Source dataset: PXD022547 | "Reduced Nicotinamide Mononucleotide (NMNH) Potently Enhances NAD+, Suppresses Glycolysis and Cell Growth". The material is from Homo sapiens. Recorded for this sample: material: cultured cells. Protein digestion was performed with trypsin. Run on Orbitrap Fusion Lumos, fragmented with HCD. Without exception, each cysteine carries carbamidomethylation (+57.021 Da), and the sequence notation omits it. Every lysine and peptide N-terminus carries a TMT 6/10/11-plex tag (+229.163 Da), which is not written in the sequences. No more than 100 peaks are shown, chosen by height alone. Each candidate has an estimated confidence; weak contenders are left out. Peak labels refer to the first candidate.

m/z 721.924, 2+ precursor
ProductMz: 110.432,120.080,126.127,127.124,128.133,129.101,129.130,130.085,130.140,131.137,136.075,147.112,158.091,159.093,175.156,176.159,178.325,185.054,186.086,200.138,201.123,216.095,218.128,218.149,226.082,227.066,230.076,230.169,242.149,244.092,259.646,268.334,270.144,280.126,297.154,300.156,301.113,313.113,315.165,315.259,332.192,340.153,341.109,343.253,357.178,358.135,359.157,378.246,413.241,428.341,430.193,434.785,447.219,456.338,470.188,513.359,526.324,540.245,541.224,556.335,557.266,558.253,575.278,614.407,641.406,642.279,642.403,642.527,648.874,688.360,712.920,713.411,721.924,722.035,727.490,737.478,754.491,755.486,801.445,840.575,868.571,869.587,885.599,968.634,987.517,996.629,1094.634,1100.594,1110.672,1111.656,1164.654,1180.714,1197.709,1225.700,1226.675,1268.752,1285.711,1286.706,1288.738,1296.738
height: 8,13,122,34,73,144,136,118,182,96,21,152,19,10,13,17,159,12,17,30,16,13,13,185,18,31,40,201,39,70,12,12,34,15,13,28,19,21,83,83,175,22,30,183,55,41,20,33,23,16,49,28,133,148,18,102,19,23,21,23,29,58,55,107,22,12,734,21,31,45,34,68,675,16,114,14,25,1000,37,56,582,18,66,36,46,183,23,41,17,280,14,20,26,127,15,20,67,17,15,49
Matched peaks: none
Likeliest peptide: no reliable match